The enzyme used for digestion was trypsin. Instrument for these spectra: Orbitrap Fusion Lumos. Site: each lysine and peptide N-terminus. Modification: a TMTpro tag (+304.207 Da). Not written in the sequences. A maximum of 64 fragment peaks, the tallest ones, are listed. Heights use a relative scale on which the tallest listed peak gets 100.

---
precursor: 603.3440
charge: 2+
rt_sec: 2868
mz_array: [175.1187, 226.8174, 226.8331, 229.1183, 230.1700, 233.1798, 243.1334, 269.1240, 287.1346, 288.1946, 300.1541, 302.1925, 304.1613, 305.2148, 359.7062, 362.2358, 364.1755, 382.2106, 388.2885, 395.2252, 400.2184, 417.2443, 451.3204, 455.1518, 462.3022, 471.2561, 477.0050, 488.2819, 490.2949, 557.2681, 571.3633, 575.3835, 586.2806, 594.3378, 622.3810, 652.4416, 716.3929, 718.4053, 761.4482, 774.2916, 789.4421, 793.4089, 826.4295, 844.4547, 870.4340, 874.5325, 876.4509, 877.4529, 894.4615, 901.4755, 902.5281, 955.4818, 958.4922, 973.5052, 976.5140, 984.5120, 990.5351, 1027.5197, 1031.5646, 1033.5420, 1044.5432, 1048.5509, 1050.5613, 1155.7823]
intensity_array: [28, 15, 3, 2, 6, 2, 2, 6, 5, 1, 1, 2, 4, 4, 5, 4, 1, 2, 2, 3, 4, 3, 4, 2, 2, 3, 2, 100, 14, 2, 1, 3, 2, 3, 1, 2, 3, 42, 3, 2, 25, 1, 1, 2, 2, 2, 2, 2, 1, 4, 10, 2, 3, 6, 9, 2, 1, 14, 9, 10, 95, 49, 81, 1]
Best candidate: GQIDALER
Conf.: 0.99
Modified residues: only the fixed ones
Mass error: -0.2 ppm
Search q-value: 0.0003
Measured neutral mass: 1204.673 Da
Order taken from the database: I3-D4
Identified fragments: y1 at 175.1187; y2 at 304.1613; y3 at 417.2443; y4 at 488.2819; y6 at 716.3929; y7 at 844.4547; b1 at 362.2358; b2 at 490.2949; b4 at 718.4053; b5 at 789.4421; b6 at 902.5281; b7 at 1031.5646; y2-NH3 at 287.1346; y3-NH3 at 400.2184; y4-NH3 at 471.2561; y5-NH3 at 586.2806; a2 at 462.3022; a3 at 575.3835; a5 at 761.4482; a6 at 874.5325; parent-H2O++ at 594.3378; internal ID at 229.1183; internal LE at 243.1334; internal IDA at 300.1541; tag ion at 305.2148